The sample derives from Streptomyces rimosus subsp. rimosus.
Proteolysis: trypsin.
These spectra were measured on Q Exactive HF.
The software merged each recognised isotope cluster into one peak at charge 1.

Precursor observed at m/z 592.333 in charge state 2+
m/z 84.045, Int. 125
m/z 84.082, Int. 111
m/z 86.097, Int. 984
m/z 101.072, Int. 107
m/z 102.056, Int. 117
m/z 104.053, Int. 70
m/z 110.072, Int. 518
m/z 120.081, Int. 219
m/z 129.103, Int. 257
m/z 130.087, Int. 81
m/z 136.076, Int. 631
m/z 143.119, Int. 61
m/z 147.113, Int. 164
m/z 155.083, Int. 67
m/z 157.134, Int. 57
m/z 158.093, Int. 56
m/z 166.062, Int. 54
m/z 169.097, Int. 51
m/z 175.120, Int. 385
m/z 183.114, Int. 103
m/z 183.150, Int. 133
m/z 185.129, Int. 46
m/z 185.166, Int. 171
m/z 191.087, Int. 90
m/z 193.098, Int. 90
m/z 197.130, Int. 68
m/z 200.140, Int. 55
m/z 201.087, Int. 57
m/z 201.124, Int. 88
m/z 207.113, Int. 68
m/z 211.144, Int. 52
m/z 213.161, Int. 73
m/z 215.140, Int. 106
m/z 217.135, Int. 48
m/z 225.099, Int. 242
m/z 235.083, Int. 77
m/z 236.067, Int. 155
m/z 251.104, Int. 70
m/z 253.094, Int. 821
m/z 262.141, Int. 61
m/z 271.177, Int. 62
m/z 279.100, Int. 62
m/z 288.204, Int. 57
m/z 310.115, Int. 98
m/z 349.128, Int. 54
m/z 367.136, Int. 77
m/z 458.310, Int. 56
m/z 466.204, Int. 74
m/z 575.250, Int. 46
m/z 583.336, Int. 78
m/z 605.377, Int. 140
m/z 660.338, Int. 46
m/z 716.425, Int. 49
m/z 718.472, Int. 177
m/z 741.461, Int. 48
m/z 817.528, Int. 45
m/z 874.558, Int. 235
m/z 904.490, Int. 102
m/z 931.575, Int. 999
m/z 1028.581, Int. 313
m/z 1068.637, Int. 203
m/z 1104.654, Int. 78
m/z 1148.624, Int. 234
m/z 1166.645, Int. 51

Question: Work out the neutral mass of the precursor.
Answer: It is 1182.651 Da, since (m/z − 1.00728) × 2 gives that value.

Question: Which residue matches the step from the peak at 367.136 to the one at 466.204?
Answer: Peak-to-peak difference 99.068; matches valine (V), residue mass 99.068.

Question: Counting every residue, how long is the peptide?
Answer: A total of 11 residues.

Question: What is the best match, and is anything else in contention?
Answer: DHGGVLFAVLR
Est. probability: 0.99

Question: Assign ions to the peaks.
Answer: 175.120 y1+ | 288.204 y2+ | 458.310 y4+ | 605.377 y5+ | 718.472 y6+ | 817.528 y7+ | 874.558 y8+ | 931.575 y9+ | 1068.637 y10+ | 253.094 b2+ | 310.115 b3+ | 367.136 b4+ | 466.204 b5+ | 158.093 y1-NH3+ | 271.177 y2-NH3+ | 235.083 b2-H2O+ | 349.128 b4-H2O+ | 225.099 a2+ | 583.336 precursor-H2O++ | 185.166 int VL-CO | 213.161 int VL | 86.097 imm(L/I) | 110.072 imm(H) | 120.081 imm(F)

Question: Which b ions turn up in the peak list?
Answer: b2, b3, b4 and b5.

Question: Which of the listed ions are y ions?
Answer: y1, y2, y4, y5, y6, y7, y8, y9 and y10.